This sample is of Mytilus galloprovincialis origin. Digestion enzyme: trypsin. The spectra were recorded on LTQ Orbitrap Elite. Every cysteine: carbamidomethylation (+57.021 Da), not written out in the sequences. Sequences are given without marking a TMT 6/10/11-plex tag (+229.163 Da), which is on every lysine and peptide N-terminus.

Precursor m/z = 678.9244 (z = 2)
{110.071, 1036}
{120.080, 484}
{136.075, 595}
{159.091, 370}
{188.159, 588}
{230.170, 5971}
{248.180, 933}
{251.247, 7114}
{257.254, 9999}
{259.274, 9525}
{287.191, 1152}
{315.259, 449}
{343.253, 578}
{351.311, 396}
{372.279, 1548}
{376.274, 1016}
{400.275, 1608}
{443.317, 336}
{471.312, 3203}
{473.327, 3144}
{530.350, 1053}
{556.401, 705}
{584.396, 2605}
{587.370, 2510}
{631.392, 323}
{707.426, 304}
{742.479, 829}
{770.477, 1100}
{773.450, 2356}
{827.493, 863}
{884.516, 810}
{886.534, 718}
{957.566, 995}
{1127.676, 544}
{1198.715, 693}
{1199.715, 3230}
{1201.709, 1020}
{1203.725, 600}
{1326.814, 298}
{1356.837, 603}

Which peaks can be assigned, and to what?
376.274 [y1]; 473.327 [y2]; 530.350 [y3]; 587.370 [y4]; 773.450 [y5]; 886.534 [y6]; 957.566 [y7]; 287.191 [b1]; 400.275 [b2]; 471.312 [b3]; 584.396 [b4]; 770.477 [b5]; 827.493 [b6]; 884.516 [b7]; 372.279 [a2]; 443.317 [a3]; 556.401 [a4]; 742.479 [a5]; 1356.837 [p]; 159.091 [W immonium]; 230.170 [tag ion]

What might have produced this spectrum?
1. GIALWGGPK (prob. 99%)

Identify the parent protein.
Eukaryotic translation initiation factor 3 subunit B (MGAL_10B008945, A0A8B6GEQ8), residues 236 to 244.